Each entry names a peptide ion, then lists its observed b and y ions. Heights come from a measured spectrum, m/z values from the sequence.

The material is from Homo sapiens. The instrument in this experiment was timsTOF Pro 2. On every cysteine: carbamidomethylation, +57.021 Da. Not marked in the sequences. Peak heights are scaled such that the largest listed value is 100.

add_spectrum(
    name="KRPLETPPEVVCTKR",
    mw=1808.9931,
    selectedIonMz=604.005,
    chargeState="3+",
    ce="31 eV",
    msms={282.650: (15, "y4 2+"), 381.718: (42, "y6 2+"), 404.262: (26, "y3"), 460.272: (36, "b8 2+"), 494.766: (30, "y8 2+"), 495.340: (23, "b4"), 524.793: (47, "b9 2+"), 543.292: (100, "y9 2+"), 564.292: (20, "y4"), 574.327: (36, "b10 2+"), 624.383: (5, "b5"), 663.361: (5, "y5"), 725.430: (14, "b6"), 762.429: (39, "y6"), 763.406: (27, "y13 2+"), 822.483: (20, "b7"), 891.472: (6, "y7"), 988.524: (31, "y8"), 1048.579: (19, "b9"), 1147.647: (5, "b10")}
)

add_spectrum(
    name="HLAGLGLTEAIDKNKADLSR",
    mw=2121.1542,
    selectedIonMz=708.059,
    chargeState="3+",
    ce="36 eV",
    msms={251.150: (81, "b2"), 322.187: (25, "b3"), 345.201: (30, "y6 2+"), 375.235: (60, "y3"), 379.209: (41, "b4"), 382.227: (16, "b8 2+"), 446.748: (43, "b9 2+"), 466.270: (67, "y8 2+"), 490.262: (27, "y4"), 492.293: (47, "b5"), 523.783: (49, "y9 2+"), 549.314: (8, "b6"), 561.299: (93, "y5"), 580.325: (56, "y10 2+"), 615.844: (22, "y11 2+"), 662.398: (64, "b7"), 680.365: (35, "y12 2+"), 689.394: (100, "y6"), 717.391: (53, "b14 2+"), 730.889: (16, "y13 2+"), 763.446: (7, "b8"), 781.438: (43, "b15 2+"), 787.431: (40, "y14 2+"), 803.437: (68, "y7"), 815.942: (57, "y15 2+"), 816.957: (7, "b16 2+"), 872.484: (18, "y16 2+"), 874.471: (25, "b17 2+"), 892.489: (35, "b9"), 900.994: (73, "y17 2+"), 931.532: (10, "y8"), 936.513: (72, "y18 2+"), 963.526: (17, "b10"), 993.055: (36, "y19 2+"), 1046.559: (59, "y9"), 1076.610: (15, "b11"), 1159.643: (37, "y10"), 1191.637: (30, "b12"), 1230.680: (30, "y11"), 1359.723: (17, "y12"), 1460.770: (7, "y13")}
)

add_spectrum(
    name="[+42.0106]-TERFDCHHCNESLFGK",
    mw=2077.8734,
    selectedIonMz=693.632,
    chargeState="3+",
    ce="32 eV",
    msms={351.203: (36, "y3"), 429.209: (67, "b3"), 464.287: (17, "y4"), 546.251: (97, "y9 2+"), 551.319: (98, "y5"), 563.230: (42, "b8 2+"), 614.780: (100, "y10 2+"), 643.245: (47, "b9 2+"), 691.305: (55, "b5"), 764.788: (75, "b11 2+"), 808.304: (55, "b12 2+"), 864.846: (66, "b13 2+"), 938.380: (16, "b14 2+"), 954.435: (16, "y8"), 966.891: (36, "b15 2+"), 988.394: (42, "b7"), 1091.494: (70, "y9"), 1125.453: (20, "b8")}
)